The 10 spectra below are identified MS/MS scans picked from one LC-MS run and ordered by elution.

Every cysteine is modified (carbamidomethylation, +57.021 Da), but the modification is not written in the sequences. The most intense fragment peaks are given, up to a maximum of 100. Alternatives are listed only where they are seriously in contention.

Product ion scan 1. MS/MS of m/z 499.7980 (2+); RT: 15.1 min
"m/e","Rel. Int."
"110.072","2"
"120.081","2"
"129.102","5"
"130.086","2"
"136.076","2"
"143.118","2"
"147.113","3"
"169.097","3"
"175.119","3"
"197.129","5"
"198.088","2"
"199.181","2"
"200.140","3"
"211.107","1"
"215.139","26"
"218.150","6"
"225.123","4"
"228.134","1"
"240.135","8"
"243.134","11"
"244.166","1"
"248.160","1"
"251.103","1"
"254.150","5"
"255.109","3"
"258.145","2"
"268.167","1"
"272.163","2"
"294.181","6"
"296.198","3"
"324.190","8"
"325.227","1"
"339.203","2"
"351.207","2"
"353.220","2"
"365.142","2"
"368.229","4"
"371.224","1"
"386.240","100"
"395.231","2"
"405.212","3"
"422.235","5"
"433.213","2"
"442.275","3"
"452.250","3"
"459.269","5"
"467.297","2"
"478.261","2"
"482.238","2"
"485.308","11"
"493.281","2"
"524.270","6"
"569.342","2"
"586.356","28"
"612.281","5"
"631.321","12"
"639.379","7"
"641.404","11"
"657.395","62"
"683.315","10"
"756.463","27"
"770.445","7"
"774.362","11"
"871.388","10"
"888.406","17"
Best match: ELVATVPAAK - 99%
Calculated mass: 997.5808 Da
Error: +0.7 ppm
Bond coverage: 7 of 9
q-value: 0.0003
Source protein: Malonyl-CoA:ACP transacylase (MAT) domain-containing protein (PPAR00522_LOCUS7849, A0A6U0V705)
Order not shown by the fragments: E1-L2, P7-A8
Assigned peaks: 386.240 = y4, 657.395 = y7, 586.356 = y6, 756.463 = y8, 215.139 = a2, 485.308 = y5, 243.134 = b2, 240.135 = int PAA, 324.190 = b3-H2O, 639.379 = y7-H2O, 218.150 = y2, 197.129 = int VP, 129.102 = y1-H2O, 225.123 = b2-H2O, 368.229 = y4-H2O, 147.113 = y1, 200.140 = y2-H2O, 169.097 = int PA, 272.163 = y3-NH3, 130.086 = y1-NH3, 339.203 = int VPAA, 395.231 = b4-H2O, 268.167 = int VPA

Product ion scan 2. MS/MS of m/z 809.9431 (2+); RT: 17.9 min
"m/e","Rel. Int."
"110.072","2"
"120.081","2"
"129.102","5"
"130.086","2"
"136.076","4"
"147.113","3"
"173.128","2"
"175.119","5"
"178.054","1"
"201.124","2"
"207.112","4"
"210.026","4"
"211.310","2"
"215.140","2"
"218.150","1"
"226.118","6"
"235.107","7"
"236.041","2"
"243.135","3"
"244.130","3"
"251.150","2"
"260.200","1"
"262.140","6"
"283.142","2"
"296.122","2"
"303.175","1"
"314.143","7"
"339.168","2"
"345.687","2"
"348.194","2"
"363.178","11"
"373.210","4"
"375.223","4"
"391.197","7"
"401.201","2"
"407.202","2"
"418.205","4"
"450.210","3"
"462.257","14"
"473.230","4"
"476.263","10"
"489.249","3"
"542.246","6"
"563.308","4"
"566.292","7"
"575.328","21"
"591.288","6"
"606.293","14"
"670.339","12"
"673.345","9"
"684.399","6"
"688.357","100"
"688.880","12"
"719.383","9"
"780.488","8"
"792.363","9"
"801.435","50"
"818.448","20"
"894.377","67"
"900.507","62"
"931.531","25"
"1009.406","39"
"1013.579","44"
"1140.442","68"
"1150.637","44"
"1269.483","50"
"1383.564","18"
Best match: KDPQHIVLPESLDK - 99%
Calculated mass: 1617.8726 Da
Error: -0.6 ppm
Bond coverage: 11 of 13
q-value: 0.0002
Source protein: Phosphate acetyltransferase (PPAR00522_LOCUS16379, A0A7S0VCB8)
Order not shown by the fragments: K1-D2, P3-Q4
Assigned peaks: 688.357 = y6, 900.507 = y8, 801.435 = y7, 1150.637 = y10, 1013.579 = y9, 931.531 = b8, 575.328 = int PQHIV, 818.448 = b7, 462.257 = y4, 606.293 = b5, 670.339 = y6-H2O, 363.178 = int PQH, 476.263 = int PQHI, 719.383 = b6, 591.288 = y5, 542.246 = int PESLD, 226.118 = b2-H2O, 262.140 = y2, 129.102 = y1-H2O, 375.223 = y3, 244.130 = b2, 147.113 = y1, 110.072 = Imm-H, 251.150 = int HI, 201.124 = int SL, 130.086 = y1-NH3, 173.128 = int SL-CO
Apparently also in the isolation window: YAIEMDGTETDSER (2+, m/z 808.84): 175.119 = y1, 235.107 = b2, 348.194 = b3, 391.197 = y3, 894.377 = y8, 1009.406 = y9, 1140.442 = y10, 1269.483 = y11

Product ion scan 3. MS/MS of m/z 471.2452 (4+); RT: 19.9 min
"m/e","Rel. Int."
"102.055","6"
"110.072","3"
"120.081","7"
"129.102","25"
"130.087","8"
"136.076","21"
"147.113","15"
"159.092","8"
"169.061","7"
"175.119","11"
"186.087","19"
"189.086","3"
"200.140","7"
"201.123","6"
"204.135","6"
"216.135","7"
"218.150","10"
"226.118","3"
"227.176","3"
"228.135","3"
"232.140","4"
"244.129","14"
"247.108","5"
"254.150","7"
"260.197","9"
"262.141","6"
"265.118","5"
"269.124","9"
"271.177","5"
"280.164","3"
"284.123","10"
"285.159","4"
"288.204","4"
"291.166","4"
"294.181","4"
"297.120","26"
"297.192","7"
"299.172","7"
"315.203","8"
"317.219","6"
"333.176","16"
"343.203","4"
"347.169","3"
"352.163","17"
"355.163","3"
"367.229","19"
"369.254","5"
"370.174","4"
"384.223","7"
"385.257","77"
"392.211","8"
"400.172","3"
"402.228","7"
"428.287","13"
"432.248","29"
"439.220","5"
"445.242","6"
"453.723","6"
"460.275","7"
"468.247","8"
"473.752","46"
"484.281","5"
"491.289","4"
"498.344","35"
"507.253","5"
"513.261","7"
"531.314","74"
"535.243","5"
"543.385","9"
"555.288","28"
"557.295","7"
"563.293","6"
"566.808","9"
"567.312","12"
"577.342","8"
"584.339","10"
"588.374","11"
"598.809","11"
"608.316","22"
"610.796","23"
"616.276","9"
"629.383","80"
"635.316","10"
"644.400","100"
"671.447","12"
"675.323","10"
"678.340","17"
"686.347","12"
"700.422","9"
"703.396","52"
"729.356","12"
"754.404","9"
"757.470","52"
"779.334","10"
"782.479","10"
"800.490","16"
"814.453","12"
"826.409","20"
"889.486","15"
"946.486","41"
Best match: SKVLSEEYGWDKEIAK - 99%
Calculated mass: 1880.9520 Da
Error: -0.2 ppm
Bond coverage: 11 of 15
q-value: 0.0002
Source protein: Elongation factor Tu, chloroplastic (PPAR00522_LOCUS3207, A0A6U0UDS7)
Order not shown by the fragments: S1-K2, S5-E7, E13-I14
Assigned peaks: 703.396 = y6, 473.752 = y8++, 946.486 = y8, 555.288 = y9++, 129.102 = y1-H2O, 610.796 = y10-H2O++, 136.076 = Imm-Y, 889.486 = y7, 147.113 = y1, 428.287 = b4, 588.374 = y5, 675.323 = y11-H2O++, 218.150 = y2, 159.092 = Imm-W, 130.087 = y1-NH3, 315.203 = b3, 216.135 = b2, 460.275 = y4, 200.140 = y2-H2O, 297.192 = b3-H2O, 102.055 = Imm-E, 201.123 = y2-NH3, 445.242 = y7++, 343.203 = y6-H2O++

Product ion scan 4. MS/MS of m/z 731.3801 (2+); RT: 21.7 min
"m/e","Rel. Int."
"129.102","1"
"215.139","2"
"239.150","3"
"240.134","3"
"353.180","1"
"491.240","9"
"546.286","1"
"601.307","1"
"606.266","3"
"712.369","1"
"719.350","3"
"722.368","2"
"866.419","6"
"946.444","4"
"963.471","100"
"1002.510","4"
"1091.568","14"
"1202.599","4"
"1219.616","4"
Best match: EIQKPFLDAGMGR - 99%
Calculated mass: 1460.7446 Da
Error: +0.7 ppm
Bond coverage: 7 of 12
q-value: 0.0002
Source protein: 3-hydroxyacyl-CoA dehydrogenase (PPAR00522_LOCUS4198, A0A7S0UTE4)
Order not shown by the fragments: E1-I2, A9-R13
Assigned peaks: 963.471 = y9, 1091.568 = y10, 491.240 = y5, 866.419 = y8, 946.444 = y9-NH3, 1202.599 = y11-NH3, 1219.616 = y11, 719.350 = y7, 606.266 = y6, 215.139 = a2, 722.368 = prec-H2O++, 601.307 = y11-H2O++, 546.286 = y10++, 353.180 = b3-H2O

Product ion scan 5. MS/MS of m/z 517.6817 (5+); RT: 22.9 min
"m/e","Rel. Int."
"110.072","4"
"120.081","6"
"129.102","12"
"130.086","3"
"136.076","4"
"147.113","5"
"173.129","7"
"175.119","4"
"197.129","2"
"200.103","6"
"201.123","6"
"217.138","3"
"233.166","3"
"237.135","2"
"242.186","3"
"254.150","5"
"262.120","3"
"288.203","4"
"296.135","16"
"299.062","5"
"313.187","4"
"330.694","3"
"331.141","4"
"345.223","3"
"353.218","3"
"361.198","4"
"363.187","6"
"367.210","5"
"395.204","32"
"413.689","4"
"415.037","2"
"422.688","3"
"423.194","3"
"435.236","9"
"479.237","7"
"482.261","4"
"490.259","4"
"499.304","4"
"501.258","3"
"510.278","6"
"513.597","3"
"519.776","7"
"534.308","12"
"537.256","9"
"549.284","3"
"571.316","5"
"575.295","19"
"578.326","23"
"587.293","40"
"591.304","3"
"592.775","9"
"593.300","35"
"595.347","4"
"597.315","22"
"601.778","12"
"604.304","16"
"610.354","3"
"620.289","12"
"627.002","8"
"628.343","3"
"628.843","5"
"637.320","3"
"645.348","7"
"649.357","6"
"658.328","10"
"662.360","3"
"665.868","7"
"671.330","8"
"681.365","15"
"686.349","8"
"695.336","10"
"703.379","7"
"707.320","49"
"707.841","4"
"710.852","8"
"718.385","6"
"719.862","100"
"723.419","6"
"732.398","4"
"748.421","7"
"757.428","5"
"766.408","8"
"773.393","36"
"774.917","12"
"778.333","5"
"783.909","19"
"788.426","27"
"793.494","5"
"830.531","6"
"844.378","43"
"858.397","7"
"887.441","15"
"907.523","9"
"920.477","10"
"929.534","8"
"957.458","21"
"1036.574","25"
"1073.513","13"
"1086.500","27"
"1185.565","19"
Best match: ASHVPTIAQLKPGVVELHSGAESEK - 99%
Calculated mass: 2583.3657 Da
Error: +2.5 ppm
Bond coverage: 15 of 24
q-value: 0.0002
Source protein: Mitochondrial ATP synthase subunit delta (PPAR00522_LOCUS737, E6PBK6)
Order not shown by the fragments: A1-H3, P5-T6, A8-L10, G13-V14, G20-E22, S23-E24
Assigned peaks: 719.862 = y14++, 707.320 = y7, 844.378 = y8, 593.300 = b6, 395.204 = b4, 1086.500 = y10, 957.458 = y9, 575.295 = b6-H2O, 1185.565 = y11, 783.909 = y15++, 296.135 = b3, 620.289 = y6, 129.102 = y1-H2O, 435.236 = int HVPT, 710.852 = y14-H2O++, 627.002 = y18+++, 671.330 = y13++, 479.237 = y9++, 200.103 = int AQ, 363.187 = y3, 367.210 = a4, 254.150 = int PGV, 147.113 = y1, 595.347 = int PGVVEL, 482.261 = int PGVVE, 413.689 = y8-H2O++, 110.072 = Imm-H, 313.187 = int IAQ, 353.218 = int PGVV, 242.186 = int LK, 423.194 = y8++ isotope, 422.688 = y8++, 130.086 = y1-NH3, 197.129 = int VP, 237.135 = int HV

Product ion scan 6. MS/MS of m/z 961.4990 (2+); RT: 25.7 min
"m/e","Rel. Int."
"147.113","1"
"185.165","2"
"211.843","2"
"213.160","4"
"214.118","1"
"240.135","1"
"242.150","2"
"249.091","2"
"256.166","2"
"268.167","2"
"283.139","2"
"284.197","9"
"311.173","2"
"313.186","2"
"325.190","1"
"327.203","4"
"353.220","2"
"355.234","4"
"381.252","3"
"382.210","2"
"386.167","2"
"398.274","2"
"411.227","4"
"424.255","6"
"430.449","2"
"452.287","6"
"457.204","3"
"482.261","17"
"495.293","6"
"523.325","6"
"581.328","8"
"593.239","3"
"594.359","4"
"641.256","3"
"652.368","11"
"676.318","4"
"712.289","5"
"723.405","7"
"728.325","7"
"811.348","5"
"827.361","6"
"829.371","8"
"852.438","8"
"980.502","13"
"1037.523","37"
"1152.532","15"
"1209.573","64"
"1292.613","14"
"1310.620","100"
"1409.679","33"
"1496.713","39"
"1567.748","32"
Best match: VLAAASVTGDGGAEAAVATYK - 99%
Calculated mass: 1920.9793 Da
Error: +2.2 ppm
Bond coverage: 16 of 20
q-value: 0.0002
Source protein: MalT-like TPR region domain-containing protein (PPAR00522_LOCUS16851, A0A7S0YML5)
Order not shown by the fragments: V1-L2, G9-D10, G12-A13, T19-Y20
Assigned peaks: 1310.620 = y14, 1209.573 = y13, 1496.713 = y16, 1037.523 = y11, 1409.679 = y15, 1567.748 = y17, 482.261 = y4, 1292.613 = y14-H2O, 980.502 = y10, 652.368 = y6, 284.197 = b3, 581.328 = y5, 852.438 = y8, 723.405 = y7, 495.293 = b6-H2O, 411.227 = y3, 213.160 = b2, 355.234 = b4, 594.359 = b7-H2O, 327.203 = int LAAA, 256.166 = int LAA, 313.186 = int AAVA, 185.165 = a2, 242.150 = int AAV, 214.118 = int AAA, 147.113 = y1

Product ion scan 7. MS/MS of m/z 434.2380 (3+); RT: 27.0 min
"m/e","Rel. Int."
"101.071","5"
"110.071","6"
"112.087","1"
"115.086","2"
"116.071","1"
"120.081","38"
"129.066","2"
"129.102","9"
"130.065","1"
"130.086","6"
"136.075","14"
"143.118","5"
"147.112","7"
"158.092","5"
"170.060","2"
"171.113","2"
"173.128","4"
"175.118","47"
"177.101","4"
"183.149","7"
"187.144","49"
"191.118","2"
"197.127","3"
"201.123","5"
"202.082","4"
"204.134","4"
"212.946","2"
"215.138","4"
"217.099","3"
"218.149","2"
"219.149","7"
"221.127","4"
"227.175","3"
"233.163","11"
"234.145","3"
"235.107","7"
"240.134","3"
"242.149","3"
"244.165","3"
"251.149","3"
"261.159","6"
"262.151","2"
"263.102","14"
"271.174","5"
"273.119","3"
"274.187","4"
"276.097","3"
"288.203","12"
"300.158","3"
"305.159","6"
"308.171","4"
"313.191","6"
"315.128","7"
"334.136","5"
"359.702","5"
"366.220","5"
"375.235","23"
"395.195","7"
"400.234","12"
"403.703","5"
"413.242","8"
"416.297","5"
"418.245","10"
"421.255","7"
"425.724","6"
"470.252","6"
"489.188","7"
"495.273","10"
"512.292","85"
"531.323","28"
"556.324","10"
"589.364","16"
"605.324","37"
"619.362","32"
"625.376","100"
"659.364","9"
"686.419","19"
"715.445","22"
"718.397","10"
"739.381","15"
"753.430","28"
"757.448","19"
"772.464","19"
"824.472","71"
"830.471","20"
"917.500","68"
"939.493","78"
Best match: TLFDAQLHSIR - 99%
Calculated mass: 1299.6935 Da
Error: -1.0 ppm
Bond coverage: 9 of 10
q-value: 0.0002
Source protein: Vps52 C-terminal domain-containing protein (PPAR00522_LOCUS4493, A0A7S0Y9P6)
Order not shown by the fragments: T1-L2
Assigned peaks: 625.376 = y5, 512.292 = y4, 939.493 = y8, 824.472 = y7, 187.144 = a2, 175.118 = y1, 120.081 = Imm-F, 753.430 = y6, 375.235 = y3, 263.102 = int FD, 288.203 = y2, 233.163 = int LF-CO, 315.128 = int DAQ, 235.107 = int FD-CO, 313.191 = y5++, 110.071 = Imm-H, 470.252 = y8++, 261.159 = int LF, 334.136 = int FDA, 201.123 = int SI, 101.071 = Imm-Q, 158.092 = y1-NH3, 271.174 = y2-NH3, 215.138 = b2, 173.128 = int SI-CO, 242.149 = int QL, 251.149 = int LH, 197.127 = b2-H2O, 112.087 = Imm-R-NH3

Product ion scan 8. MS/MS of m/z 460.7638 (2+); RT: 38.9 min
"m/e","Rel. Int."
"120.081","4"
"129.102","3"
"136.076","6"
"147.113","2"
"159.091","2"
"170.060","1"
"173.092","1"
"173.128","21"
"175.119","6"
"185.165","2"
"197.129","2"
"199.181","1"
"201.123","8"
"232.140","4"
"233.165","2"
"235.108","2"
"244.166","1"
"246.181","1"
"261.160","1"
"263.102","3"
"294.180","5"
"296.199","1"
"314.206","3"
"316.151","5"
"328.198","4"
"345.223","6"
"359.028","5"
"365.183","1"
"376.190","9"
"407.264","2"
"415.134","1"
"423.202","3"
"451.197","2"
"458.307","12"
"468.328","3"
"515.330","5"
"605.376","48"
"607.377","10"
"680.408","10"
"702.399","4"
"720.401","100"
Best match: SLDFILGR - 99%
Calculated mass: 919.5127 Da
Error: +0.4 ppm
Bond coverage: 6 of 7
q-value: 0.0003
Source protein: Diphthine--ammonia ligase (PPAR00522_LOCUS6450, A0A7S0YD75)
Order not shown by the fragments: S1-L2
Assigned peaks: 720.401 = y6, 605.376 = y5, 173.128 = a2, 458.307 = y4, 201.123 = b2, 345.223 = y3, 175.119 = y1, 316.151 = b3, 328.198 = y3-NH3, 702.399 = y6-H2O, 232.140 = y2, 120.081 = Imm-F, 263.102 = int DF, 235.108 = int DF-CO, 233.165 = int FI-CO, 261.160 = int FI

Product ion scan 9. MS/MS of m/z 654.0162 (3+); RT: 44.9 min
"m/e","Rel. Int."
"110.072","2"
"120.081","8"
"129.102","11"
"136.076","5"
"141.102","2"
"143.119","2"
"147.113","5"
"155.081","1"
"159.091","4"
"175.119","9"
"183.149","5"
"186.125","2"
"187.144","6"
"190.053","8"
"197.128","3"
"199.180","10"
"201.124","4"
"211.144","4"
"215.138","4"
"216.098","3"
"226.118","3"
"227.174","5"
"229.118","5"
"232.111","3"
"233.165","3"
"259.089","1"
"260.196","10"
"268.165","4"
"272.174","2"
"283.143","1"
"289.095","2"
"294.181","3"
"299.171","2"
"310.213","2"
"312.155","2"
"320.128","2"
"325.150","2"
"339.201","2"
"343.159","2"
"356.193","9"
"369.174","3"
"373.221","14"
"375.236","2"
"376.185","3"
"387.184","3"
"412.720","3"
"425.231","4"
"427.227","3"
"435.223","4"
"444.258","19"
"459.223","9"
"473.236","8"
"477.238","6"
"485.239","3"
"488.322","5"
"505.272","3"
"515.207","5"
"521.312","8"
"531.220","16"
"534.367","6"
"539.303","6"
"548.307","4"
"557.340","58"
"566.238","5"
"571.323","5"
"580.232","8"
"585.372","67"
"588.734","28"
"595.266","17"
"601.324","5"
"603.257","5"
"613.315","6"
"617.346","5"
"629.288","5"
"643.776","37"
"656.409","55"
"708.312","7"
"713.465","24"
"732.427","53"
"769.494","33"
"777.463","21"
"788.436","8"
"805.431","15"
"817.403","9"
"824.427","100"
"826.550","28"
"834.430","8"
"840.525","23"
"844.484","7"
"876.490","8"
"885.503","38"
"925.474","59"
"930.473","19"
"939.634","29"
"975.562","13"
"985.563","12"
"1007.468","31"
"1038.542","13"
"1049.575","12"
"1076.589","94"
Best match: LDFTINQCQALVLAPTR - 99%
Calculated mass: 1959.0248 Da
Error: +1.0 ppm
Bond coverage: 10 of 16
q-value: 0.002
Source protein: RNA helicase (PPAR00522_LOCUS20516, A0A7S0VIB7)
Order not shown by the fragments: L1-D2, I5-Q9, P15-T16
Assigned peaks: 557.340 = y5, 656.409 = y6, 769.494 = y7, 840.525 = y8, 444.258 = y4, 373.221 = y3, 175.119 = y1, 459.223 = b4-H2O, 356.193 = y3-NH3, 120.081 = Imm-F, 477.238 = b4, 229.118 = b2, 201.124 = a2, 376.185 = b3, 427.227 = y4-NH3

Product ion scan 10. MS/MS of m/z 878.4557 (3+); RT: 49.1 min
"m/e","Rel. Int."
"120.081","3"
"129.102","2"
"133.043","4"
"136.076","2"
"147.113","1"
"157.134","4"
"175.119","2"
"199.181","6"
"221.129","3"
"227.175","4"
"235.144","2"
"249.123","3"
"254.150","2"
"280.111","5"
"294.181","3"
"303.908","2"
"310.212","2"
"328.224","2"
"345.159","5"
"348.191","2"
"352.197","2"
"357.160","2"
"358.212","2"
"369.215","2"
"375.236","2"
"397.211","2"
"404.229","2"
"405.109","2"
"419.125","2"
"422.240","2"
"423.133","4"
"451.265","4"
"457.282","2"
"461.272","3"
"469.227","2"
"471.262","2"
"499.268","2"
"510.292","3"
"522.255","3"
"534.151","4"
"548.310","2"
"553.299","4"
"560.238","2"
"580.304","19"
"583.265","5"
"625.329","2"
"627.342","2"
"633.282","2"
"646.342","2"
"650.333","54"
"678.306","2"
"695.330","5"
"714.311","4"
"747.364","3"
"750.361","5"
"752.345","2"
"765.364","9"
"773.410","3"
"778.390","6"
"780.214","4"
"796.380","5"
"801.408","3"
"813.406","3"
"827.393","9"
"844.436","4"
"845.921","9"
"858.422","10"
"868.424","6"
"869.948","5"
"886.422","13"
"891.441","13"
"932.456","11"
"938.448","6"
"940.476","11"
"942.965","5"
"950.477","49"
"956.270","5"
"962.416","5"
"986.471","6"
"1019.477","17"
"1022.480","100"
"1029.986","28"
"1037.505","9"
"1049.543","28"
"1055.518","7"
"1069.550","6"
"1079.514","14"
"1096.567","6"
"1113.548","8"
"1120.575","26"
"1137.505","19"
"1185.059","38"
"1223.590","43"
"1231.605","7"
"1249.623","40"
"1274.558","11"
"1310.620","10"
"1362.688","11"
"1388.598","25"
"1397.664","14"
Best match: TLHFKPLAQSLSSPGEILMSDFSK - 90%
Calculated mass: 2632.3571 Da
Error: -4.5 ppm
Bond coverage: 11 of 23
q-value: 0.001
Source protein: Ubiquitin-like 1-activating enzyme E1A (PPAR00522_LOCUS17357, A0A7S0VEH5)
Order not shown by the fragments: T1-H3, K5-L11, P14-E16, D21-S23
Assigned peaks: 1223.590 = y11, 1397.664 = y13, 940.476 = y8, 1310.620 = y12, 827.393 = y7, 1069.550 = b20++, 583.265 = y5, 714.311 = y6, 747.364 = y14-NH3++, 510.292 = b9-NH3++, 120.081 = Imm-F, 352.197 = b3, 499.268 = b4, 129.102 = y1-H2O, 147.113 = y1
Apparently also in the isolation window: ALCFDCEEDMIEAVGKDPMQFK (3+, m/z 878.39): 294.181 = y2, 345.159 = b3, 422.240 = y3, 650.333 = y5, 950.477 = y8, 1049.543 = y9, 1120.575 = y10, 1249.623 = y11

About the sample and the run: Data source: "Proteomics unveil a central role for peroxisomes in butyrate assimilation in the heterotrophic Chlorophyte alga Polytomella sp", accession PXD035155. Origin (species): Polytomella sp. SAG 198.80. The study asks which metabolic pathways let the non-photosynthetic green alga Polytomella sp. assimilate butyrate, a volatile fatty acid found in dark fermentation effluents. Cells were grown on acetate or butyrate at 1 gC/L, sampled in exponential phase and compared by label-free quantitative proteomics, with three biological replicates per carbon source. Total cell proteins stacked in 12% SDS-PAGE, in-gel trypsin digestion; nanoLC-MS/MS on Ultimate 3000 RSLCnano with C18 column (80 min gradient) and Q Exactive HF; label-free MS1 quantification. The proteins underwent trypsin digestion. The measurements were made on Q Exactive HF.